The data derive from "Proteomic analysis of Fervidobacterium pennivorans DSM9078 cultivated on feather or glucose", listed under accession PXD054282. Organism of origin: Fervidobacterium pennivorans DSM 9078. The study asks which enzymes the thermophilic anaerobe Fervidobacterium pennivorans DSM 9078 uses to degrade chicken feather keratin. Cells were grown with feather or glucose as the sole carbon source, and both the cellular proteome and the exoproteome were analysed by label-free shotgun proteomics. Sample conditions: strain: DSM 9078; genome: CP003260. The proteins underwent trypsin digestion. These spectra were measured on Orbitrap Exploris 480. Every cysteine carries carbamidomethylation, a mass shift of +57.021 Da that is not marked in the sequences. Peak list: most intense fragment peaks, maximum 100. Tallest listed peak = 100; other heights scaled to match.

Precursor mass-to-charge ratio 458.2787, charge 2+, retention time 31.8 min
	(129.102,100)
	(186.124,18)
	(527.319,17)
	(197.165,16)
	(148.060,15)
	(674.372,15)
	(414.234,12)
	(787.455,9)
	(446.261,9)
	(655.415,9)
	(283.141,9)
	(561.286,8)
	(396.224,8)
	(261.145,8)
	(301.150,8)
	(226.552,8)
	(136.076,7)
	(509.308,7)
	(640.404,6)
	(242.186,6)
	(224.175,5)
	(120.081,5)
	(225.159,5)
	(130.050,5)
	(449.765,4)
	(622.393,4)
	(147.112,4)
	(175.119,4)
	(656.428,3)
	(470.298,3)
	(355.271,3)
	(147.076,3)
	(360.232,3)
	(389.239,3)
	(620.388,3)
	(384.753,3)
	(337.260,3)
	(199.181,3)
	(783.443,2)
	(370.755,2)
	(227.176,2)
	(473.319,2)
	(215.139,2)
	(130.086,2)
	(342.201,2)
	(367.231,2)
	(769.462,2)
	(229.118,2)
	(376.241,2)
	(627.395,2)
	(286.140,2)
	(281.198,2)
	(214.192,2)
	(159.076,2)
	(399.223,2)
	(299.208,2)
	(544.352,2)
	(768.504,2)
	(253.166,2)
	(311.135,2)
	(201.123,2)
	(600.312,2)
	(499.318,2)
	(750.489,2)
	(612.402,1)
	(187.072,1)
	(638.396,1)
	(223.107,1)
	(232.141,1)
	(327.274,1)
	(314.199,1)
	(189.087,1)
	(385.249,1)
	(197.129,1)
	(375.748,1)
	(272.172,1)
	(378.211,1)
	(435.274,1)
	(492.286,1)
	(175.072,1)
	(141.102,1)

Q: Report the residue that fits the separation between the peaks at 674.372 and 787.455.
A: With a residue mass of 113.084, leucine or isoleucine (L/I) matches the gap of 113.083.

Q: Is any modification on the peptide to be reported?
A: Negative.

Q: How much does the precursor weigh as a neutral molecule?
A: Neutral mass = 2 × (m/z − 1.00728) = 914.543 Da.

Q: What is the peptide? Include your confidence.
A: KIEVVAEK (95%)

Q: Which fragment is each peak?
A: 129.102 y1-H2O, 527.319 y5-H2O, 674.372 y6, 787.455 y7, 446.261 y4, 640.404 b6, 242.186 b2, 224.175 b2-H2O, 225.159 b2-NH3, 449.765 precursor-NH3++, 622.393 b6-H2O, 147.112 y1, 470.298 b4, 130.086 y1-NH3, 342.201 internal IEV, 214.192 a2, 399.223 internal EVVA

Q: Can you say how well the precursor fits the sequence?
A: Taking 458.2791 as the calculated m/z, the error equals -0.9 ppm.

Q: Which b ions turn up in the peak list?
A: b2, b4 and b6.